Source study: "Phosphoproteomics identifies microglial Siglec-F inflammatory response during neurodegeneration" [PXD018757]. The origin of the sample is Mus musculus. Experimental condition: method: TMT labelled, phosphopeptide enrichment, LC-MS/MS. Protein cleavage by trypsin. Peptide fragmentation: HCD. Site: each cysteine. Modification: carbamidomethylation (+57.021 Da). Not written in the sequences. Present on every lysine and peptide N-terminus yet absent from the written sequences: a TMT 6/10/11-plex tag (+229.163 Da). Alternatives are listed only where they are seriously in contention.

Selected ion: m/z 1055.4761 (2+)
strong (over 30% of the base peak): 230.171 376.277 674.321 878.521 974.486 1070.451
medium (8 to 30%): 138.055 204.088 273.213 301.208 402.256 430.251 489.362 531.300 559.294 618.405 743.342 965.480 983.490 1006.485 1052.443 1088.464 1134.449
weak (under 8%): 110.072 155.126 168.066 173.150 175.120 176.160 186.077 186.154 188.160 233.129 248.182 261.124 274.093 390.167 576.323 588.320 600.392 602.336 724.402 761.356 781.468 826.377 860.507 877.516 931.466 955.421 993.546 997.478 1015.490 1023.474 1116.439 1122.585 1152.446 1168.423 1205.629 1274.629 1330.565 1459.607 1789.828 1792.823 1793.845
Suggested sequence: AEEDS(ph)M(ox)EDPYELK [secure, 99%]
Mass error: +5.2 ppm | Intensity explained: 59% | Bond coverage: 11 of 12 | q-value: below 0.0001 | Protein: Protein piccolo (Pclo, Q9QYX7) | Residues: 4038-4050 | Residues the ladder does not order: S5-M6
Annotated peaks:
- 230.17: cleaved tag
- 233.13: internal-PY-CO
- 261.12: internal-PY
- 273.21: a1
- 301.21: b1
- 376.28: y1
- 390.17: internal-PYE
- 402.26: a2
- 430.25: b2
- 489.36: y2
- 531.30: a3
- 559.29: b3
- 600.39: y3-H2O
- 618.41: y3
- 674.32: b4
- 743.34: b5-H3PO4
- 781.47: y4
- 860.51: y5-H2O
- 878.52: y5
- 993.55: y6
- 1006.49: prec-H3PO4++
- 1023.47: prec-CH4SO++
- 1122.59: y7
- 1134.45: b8-H3PO4
- 1168.42: b8-CH4SO
- 1205.63: y8-CH4SO